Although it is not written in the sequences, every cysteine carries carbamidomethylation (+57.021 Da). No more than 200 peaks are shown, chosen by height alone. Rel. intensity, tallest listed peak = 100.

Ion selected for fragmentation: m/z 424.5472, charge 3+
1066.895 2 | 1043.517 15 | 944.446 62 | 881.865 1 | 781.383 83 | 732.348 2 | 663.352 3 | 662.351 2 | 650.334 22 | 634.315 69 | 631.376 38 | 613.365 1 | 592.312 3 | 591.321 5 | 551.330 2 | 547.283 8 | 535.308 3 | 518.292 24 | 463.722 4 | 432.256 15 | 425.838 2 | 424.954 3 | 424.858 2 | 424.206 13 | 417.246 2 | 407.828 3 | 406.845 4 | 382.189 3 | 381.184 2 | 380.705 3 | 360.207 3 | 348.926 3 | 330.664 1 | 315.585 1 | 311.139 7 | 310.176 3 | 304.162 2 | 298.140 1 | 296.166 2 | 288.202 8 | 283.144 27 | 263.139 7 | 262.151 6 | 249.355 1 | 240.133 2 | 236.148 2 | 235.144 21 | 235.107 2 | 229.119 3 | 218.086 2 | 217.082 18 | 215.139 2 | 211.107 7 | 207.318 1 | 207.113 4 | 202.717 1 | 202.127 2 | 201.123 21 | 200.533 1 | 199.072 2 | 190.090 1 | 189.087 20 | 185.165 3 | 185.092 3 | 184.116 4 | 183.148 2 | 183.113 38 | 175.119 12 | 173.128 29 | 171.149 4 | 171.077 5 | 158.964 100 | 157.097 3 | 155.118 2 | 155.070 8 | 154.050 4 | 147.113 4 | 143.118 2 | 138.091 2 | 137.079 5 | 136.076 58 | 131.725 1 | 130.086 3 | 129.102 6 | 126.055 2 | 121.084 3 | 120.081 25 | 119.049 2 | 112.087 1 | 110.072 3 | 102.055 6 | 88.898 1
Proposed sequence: EVVYFSDKER
Match confidence: very high, 99%
Molecular formula: C57H86N14O19 | Precursor mass error: +0.3 ppm | Matched intensity: 52% | Observed mass: 1270.620 Da
Ions assigned: 102.055 (a1) | 112.087 (R-NH3 immonium) | 120.081 (F immonium) | 121.084 (F immonium+i) | 136.076 (Y immonium) | 137.079 (Y immonium+i) | 175.119 (y1) | 201.123 (a2) | 202.127 (a2+i) | 207.113 (internal FS-CO) | 211.107 (b2-H2O) | 229.119 (b2) | 235.107 (internal FS) | 235.144 (internal VY-CO) | 236.148 (internal VY-CO+i) | 263.139 (internal VY) | 283.144 (internal YF-CO) | 304.162 (y2) | 310.176 (b3-H2O) | 311.139 (internal YF) | 382.189 (y6-H2O²⁺) | 432.256 (y3) | 463.722 (y7-H2O²⁺) | 547.283 (y4) | 634.315 (y5) | 781.383 (y6) | 944.446 (y7) | 1043.517 (y8)

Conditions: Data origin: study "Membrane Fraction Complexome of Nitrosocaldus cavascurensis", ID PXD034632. Source organism: Candidatus Nitrosocaldus cavascurensis. Cleavage enzyme: trypsin. The experiment used Q Exactive HF as its mass spectrometer. These are deconvoluted peaks, so an ion of higher charge, the precursor included, can appear at its 1+ m/z.